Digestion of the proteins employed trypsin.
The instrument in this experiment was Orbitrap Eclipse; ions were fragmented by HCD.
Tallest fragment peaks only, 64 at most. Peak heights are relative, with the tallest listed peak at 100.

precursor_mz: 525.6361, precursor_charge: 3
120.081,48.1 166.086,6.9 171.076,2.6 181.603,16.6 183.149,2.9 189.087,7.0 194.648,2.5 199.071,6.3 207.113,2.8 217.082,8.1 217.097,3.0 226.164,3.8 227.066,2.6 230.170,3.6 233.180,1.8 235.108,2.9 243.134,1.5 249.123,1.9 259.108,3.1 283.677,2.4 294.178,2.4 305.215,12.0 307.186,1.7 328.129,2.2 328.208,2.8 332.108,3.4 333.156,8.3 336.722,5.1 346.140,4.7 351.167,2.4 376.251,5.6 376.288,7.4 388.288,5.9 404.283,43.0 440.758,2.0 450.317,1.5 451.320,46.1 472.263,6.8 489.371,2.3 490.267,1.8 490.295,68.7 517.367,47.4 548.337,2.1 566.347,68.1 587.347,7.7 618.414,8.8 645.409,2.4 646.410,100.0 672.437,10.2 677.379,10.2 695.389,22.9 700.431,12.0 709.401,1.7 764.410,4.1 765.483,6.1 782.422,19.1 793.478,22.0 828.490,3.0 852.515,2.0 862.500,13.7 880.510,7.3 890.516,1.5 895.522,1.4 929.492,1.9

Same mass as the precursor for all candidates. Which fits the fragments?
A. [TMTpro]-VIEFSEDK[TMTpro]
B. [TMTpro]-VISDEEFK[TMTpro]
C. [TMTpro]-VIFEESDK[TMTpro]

[TMTpro]-VIEFSEDK[TMTpro], choice A.

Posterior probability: 0.99
Peak labels:
mz,ion
120.08,immonium F
189.09,int SE-CO
199.07,int SE-H2O
207.11,int FS-CO
217.08,int SE
217.10,int FS-H2O
226.16,y1 2+
235.11,int FS
243.13,int IE
283.68,y2 2+
305.22,tag ion
332.11,int SED
376.29,a1
404.28,b1
451.32,y1
489.37,a2
517.37,b2
548.34,y2-H2O
566.35,y2
618.41,a3
646.41,b3
677.38,y3-H2O
695.39,y3
764.41,y4-H2O
765.48,a4
782.42,y4
793.48,b4
852.52,a5
862.50,b5-H2O
880.51,b5
929.49,y5